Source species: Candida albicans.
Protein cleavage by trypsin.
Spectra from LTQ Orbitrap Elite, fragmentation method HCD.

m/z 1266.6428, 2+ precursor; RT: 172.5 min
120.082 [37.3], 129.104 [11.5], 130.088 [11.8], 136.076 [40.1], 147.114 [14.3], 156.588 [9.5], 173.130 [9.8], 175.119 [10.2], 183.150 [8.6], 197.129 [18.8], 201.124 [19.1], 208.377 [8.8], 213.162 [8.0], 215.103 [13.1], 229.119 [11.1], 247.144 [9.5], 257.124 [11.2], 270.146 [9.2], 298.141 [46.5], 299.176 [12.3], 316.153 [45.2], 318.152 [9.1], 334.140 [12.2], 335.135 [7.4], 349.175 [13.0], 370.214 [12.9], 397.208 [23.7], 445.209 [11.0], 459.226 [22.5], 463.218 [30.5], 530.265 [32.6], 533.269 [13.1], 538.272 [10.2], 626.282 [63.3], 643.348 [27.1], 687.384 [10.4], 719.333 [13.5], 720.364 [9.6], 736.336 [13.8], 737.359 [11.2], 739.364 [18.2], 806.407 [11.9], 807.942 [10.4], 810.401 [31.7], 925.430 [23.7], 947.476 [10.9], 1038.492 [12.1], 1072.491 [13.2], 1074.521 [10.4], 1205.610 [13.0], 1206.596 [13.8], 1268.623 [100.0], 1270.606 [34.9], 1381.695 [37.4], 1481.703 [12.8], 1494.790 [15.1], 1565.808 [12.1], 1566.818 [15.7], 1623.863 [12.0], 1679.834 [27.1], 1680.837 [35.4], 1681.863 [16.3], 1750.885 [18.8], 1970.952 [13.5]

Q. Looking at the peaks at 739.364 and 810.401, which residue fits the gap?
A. With a residue mass of 71.037, alanine (A) matches the gap of 71.037.

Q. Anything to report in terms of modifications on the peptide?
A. None.

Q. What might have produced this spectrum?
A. {"VDTVFGYAGGAILPVFDAIYNSDK": "99%"}

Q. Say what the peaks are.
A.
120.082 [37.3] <imm(F)>, 129.104 [11.5] <y1-H2O>, 130.088 [11.8] <y1-NH3>, 136.076 [40.1] <imm(Y)>, 147.114 [14.3] <y1>, 156.588 [9.5] <?>, 173.130 [9.8] <internal TV-CO>, 175.119 [10.2] <?>, 183.150 [8.6] <?>, 197.129 [18.8] <internal PV>, 201.124 [19.1] <internal TV>, 208.377 [8.8] <?>, 213.162 [8.0] <?>, 215.103 [13.1] <b2>, 229.119 [11.1] <?>, 247.144 [9.5] <internal VF>, 257.124 [11.2] <internal AGGA>, 270.146 [9.2] <?>, 298.141 [46.5] <b3-H2O>, 299.176 [12.3] <?>, 316.153 [45.2] <b3>, 318.152 [9.1] <?>, 334.140 [12.2] <internal FDA>, 335.135 [7.4] <?>, 349.175 [13.0] <y3>, 370.214 [12.9] <?>, 397.208 [23.7] <b4-H2O>, 445.209 [11.0] <y4-H2O>, 459.226 [22.5] <internal PVFD>, 463.218 [30.5] <y4>, 530.265 [32.6] <internal PVFDA>, 533.269 [13.1] <?>, 538.272 [10.2] <?>, 626.282 [63.3] <y5>, 643.348 [27.1] <internal PVFDAI>, 687.384 [10.4] <?>, 719.333 [13.5] <?>, 720.364 [9.6] <?>, 736.336 [13.8] <?>, 737.359 [11.2] <?>, 739.364 [18.2] <y6>, 806.407 [11.9] <?>, 807.942 [10.4] <?>, 810.401 [31.7] <y7>, 925.430 [23.7] <y8>, 947.476 [10.9] <?>, 1038.492 [12.1] <b11>, 1072.491 [13.2] <y9>, 1074.521 [10.4] <?>, 1205.610 [13.0] <?>, 1206.596 [13.8] <?>, 1268.623 [100.0] <y11>, 1270.606 [34.9] <?>, 1381.695 [37.4] <y12>, 1481.703 [12.8] <?>, 1494.790 [15.1] <y13>, 1565.808 [12.1] <y14>, 1566.818 [15.7] <y14 M+1>, 1623.863 [12.0] <?>, 1679.834 [27.1] <y16>, 1680.837 [35.4] <y16 M+1>, 1681.863 [16.3] <?>, 1750.885 [18.8] <y17>, 1970.952 [13.5] <y19>

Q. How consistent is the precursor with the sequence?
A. The computed m/z is 1266.6365; the error is therefore +5.0 ppm.

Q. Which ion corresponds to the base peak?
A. Assignment for m/z 1268.623: y11, i.e. the last 11 residues (PVFDAIYNSDK), charge 1+.